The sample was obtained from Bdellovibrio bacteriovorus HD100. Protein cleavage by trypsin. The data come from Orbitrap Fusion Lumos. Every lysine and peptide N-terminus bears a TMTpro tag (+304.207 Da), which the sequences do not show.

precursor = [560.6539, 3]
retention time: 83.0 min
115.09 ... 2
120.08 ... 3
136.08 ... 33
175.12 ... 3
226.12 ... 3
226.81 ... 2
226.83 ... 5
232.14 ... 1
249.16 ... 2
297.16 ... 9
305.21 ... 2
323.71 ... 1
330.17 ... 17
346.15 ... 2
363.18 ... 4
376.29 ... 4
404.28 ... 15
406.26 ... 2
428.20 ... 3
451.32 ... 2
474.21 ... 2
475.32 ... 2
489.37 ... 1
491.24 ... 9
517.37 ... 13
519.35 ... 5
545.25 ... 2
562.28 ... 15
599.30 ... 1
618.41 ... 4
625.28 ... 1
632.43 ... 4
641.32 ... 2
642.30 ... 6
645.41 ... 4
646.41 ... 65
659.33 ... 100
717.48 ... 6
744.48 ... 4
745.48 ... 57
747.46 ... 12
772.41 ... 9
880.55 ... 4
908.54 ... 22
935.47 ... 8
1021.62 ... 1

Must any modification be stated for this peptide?
None to report.

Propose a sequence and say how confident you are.
- VLEVYLPAQMGR | near certain

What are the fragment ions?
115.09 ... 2 unassigned
120.08 ... 3 unassigned
136.08 ... 33 immonium Y
175.12 ... 3 y1
226.12 ... 3 unassigned
226.81 ... 2 unassigned
226.83 ... 5 unassigned
232.14 ... 1 y2
249.16 ... 2 unassigned
297.16 ... 9 int. PAQ
305.21 ... 2 intact tag
323.71 ... 1 unassigned
330.17 ... 17 y6^2+
346.15 ... 2 y3-NH3
363.18 ... 4 y3
376.29 ... 4 a1
404.28 ... 15 b1
406.26 ... 2 unassigned
428.20 ... 3 int. PAQM
451.32 ... 2 unassigned
474.21 ... 2 y4-NH3
475.32 ... 2 unassigned
489.37 ... 1 a2
491.24 ... 9 y4
517.37 ... 13 b2
519.35 ... 5 unassigned
545.25 ... 2 y5-NH3
562.28 ... 15 y5
599.30 ... 1 unassigned
618.41 ... 4 a3
625.28 ... 1 unassigned
632.43 ... 4 unassigned
641.32 ... 2 unassigned
642.30 ... 6 y6-NH3
645.41 ... 4 unassigned
646.41 ... 65 b3
659.33 ... 100 y6
717.48 ... 6 a4
744.48 ... 4 unassigned
745.48 ... 57 b4
747.46 ... 12 unassigned
772.41 ... 9 y7
880.55 ... 4 a5
908.54 ... 22 b5
935.47 ... 8 y8
1021.62 ... 1 b6

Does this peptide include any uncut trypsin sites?
No missed cleavages.